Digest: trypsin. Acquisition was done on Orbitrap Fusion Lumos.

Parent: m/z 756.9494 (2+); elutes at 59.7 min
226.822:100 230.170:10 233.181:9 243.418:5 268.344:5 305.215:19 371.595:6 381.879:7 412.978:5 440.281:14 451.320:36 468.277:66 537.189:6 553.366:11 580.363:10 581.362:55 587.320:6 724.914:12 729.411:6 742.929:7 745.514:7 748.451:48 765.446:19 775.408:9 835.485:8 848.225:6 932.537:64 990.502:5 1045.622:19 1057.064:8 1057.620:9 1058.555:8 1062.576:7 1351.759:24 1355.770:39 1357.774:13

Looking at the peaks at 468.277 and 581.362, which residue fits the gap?
Observed 113.085, residue mass 113.084, matched to leucine or isoleucine (L/I).

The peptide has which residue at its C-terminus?
Lysine, i.e. K.

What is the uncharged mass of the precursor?
1511.884 Da, from (m/z − 1.00728) × 2.

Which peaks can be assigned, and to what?
305.215: cleaved tag; 440.281: a1; 451.320: y1; 468.277: b1; 553.366: a2; 580.363: y2; 581.362: b2; 748.451: y4; 765.446: b4; 835.485: y5; 932.537: y6; 1045.622: y7; 1062.576: b7

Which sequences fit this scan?
[+304.2071]-YLPSPAEK[+304.2071] (near certain, 99%)

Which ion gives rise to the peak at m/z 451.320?
The peak at m/z 451.320 is y1: the last residue (K), charge 1+.

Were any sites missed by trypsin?
None were missed.

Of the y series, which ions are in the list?
y1, y2, y4, y5, y6 and y7.

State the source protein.
Elongation factor G 2 (fusA2, Q6MP77), residues 280 to 287.